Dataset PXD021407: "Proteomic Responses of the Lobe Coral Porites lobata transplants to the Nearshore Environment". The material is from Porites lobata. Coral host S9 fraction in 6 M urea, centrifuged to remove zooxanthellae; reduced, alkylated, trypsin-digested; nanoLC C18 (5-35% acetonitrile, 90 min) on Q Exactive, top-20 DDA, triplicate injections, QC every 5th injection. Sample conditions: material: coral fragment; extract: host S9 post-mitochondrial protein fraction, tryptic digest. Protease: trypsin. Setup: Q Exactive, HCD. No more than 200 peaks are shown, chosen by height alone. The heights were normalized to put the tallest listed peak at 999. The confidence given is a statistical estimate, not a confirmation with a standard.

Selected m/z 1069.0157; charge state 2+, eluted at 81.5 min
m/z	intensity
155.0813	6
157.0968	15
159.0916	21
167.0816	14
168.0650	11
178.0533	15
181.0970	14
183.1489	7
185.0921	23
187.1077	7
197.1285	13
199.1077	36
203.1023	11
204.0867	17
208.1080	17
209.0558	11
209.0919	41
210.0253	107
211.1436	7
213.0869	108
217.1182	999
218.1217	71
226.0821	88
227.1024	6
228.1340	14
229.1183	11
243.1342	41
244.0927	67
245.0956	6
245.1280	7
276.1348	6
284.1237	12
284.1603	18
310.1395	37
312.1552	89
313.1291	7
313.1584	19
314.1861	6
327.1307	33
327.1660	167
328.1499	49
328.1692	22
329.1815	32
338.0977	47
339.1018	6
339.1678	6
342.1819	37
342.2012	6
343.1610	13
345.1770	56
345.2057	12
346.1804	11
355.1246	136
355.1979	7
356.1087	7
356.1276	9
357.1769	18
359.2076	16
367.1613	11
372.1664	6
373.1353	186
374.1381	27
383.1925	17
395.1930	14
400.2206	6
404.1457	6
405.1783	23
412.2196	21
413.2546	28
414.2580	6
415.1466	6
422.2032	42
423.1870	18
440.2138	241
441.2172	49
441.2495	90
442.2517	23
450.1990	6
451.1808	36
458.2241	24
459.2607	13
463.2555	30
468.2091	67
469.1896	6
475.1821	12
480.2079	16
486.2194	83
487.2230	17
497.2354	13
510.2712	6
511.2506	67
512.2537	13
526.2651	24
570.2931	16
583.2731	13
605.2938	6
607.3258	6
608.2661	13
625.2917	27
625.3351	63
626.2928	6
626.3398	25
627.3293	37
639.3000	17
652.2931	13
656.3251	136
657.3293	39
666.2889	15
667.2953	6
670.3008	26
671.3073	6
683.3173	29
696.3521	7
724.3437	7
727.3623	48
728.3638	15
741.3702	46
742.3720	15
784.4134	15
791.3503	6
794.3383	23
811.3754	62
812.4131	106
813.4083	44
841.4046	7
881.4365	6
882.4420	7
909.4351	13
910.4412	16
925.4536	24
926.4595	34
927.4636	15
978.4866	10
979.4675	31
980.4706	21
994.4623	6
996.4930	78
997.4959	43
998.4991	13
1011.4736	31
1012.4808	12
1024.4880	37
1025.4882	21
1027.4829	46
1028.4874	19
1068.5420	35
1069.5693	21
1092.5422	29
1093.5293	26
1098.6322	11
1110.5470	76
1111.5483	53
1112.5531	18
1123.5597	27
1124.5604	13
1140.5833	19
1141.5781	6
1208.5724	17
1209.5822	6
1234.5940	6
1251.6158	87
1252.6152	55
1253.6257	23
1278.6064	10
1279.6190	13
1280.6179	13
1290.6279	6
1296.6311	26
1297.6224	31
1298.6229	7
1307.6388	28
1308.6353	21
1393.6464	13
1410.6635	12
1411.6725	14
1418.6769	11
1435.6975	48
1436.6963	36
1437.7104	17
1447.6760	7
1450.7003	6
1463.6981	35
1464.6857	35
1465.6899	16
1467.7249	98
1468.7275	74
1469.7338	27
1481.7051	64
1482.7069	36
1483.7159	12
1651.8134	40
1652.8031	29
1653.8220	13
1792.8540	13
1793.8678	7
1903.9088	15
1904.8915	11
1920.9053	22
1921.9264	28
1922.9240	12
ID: ENELPSPPFVWNAPDVQPT, probability 99%
Intensity explained: 66%
Bonds covered: 12 of 18
Taxon: Porites lobata
Residues whose order the peaks leave open: E1-N2, P7-F9, P14-V16, P18-T19
Assigned peaks:
m/z 157.0968: int(PS-CO)
m/z 159.0916: Imm-W
m/z 167.0816: int(PS-H2O)
m/z 183.1489: int(LP-CO)
m/z 185.0921: int(PS)
m/z 199.1077: y2-H2O
m/z 211.1436: int(LP)
m/z 213.0869: int(PD)
m/z 217.1182: y2
m/z 218.1217: y2 isotope
m/z 226.0821: b2-H2O
m/z 228.1340: int(VQ)
m/z 243.1342: int(EL)
m/z 244.0927: b2
m/z 245.0956: b2 isotope
m/z 245.1280: int(PF)
m/z 284.1237: int(APD)
m/z 312.1552: int(PDV)
m/z 313.1584: int(PDV) isotope
m/z 327.1660: y3-H2O
m/z 328.1499: y3-NH3
m/z 328.1692: y3-H2O isotope
m/z 339.1678: int(NEL-H2O)
m/z 342.1819: int(PPF)
m/z 343.1610: int(DVQ)
m/z 345.1770: y3
m/z 346.1804: y3 isotope
m/z 355.1246: b3-H2O
m/z 356.1087: b3-NH3
m/z 356.1276: b3-H2O isotope
m/z 357.1769: int(NEL)
m/z 372.1664: int(WNA)
m/z 373.1353: b3
m/z 374.1381: b3 isotope
m/z 383.1925: int(APDV)
m/z 440.2138: int(PDVQ)
m/z 441.2172: int(PDVQ) isotope
m/z 441.2495: int(PPFV)
m/z 442.2517: int(PPFV) isotope
m/z 458.2241: a4
m/z 468.2091: b4-H2O
m/z 469.1896: b4-NH3
m/z 486.2194: b4
m/z 487.2230: b4 isotope
m/z 526.2651: int(PSPPF)
m/z 583.2731: b5
m/z 625.3351: int(PSPPFV)
m/z 626.3398: int(PSPPFV) isotope
m/z 627.3293: int(PPFVW)
m/z 639.3000: y6-NH3
m/z 652.2931: b6-H2O
m/z 656.3251: y6
m/z 657.3293: y6 isotope
m/z 670.3008: b6
m/z 671.3073: b6 isotope
m/z 727.3623: y7
m/z 728.3638: y7 isotope
m/z 741.3702: int(PPFVWN)
m/z 742.3720: int(PPFVWN) isotope
m/z 841.4046: y8
m/z 1011.4736: b9
m/z 1012.4808: b9 isotope
m/z 1027.4829: y9
m/z 1028.4874: y9 isotope
m/z 1092.5422: b10-H2O
m/z 1093.5293: b10-NH3
m/z 1110.5470: b10
m/z 1111.5483: b10 isotope
m/z 1112.5531: b10 2nd isotope
m/z 1278.6064: b11-H2O
m/z 1279.6190: b11-H2O isotope
m/z 1280.6179: b11-H2O 2nd isotope
m/z 1296.6311: b11
m/z 1393.6464: b12-NH3
m/z 1410.6635: b12
m/z 1411.6725: b12 isotope
m/z 1450.7003: y13-NH3
m/z 1463.6981: b13-H2O
m/z 1464.6857: b13-NH3
m/z 1465.6899: b13-NH3 isotope
m/z 1467.7249: y13
m/z 1468.7275: y13 isotope
m/z 1469.7338: y13 2nd isotope
m/z 1481.7051: b13
m/z 1482.7069: b13 isotope
m/z 1483.7159: b13 2nd isotope
m/z 1651.8134: y15
m/z 1652.8031: y15 isotope
m/z 1792.8540: b16
m/z 1793.8678: b16 isotope
m/z 1920.9053: b17